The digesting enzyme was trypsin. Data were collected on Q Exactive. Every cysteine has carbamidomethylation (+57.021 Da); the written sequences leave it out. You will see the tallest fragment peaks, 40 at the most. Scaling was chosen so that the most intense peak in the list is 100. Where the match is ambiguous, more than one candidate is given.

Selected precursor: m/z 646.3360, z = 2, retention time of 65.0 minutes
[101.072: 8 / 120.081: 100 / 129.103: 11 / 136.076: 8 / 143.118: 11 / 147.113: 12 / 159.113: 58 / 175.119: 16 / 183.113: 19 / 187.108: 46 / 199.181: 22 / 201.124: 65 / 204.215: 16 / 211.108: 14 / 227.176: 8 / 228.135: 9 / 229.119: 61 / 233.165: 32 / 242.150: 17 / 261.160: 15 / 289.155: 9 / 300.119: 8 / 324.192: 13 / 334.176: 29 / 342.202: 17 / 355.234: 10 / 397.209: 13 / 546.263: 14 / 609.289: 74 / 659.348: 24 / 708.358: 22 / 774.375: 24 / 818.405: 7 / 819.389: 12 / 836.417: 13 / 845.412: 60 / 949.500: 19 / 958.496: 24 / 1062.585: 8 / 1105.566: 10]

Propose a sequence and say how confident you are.
* SVFLADINQER (prob. 99%)

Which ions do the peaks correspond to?
175.119: y_1 | 546.263: y_4 | 659.348: y_5 | 774.375: y_6 | 845.412: y_7 | 958.496: y_8 | 1105.566: y_9 | 187.108: b_2 | 334.176: b_3 | 159.113: a_2 | 228.135: int. IN | 233.165: int. FL-CO | 261.160: int. FL | 101.072: Imm-Q | 120.081: Imm-F
Likely co-fragmented peptide: EVIIQVPDSYK, charge 2, m/z 645.85; its peaks: 147.113: y_1 | 229.119: b_2 | 342.202: b_3 | 397.209: y_3 | 609.289: y_5 | 708.358: y_6 | 836.417: y_7 | 949.500: y_8 | 1062.585: y_9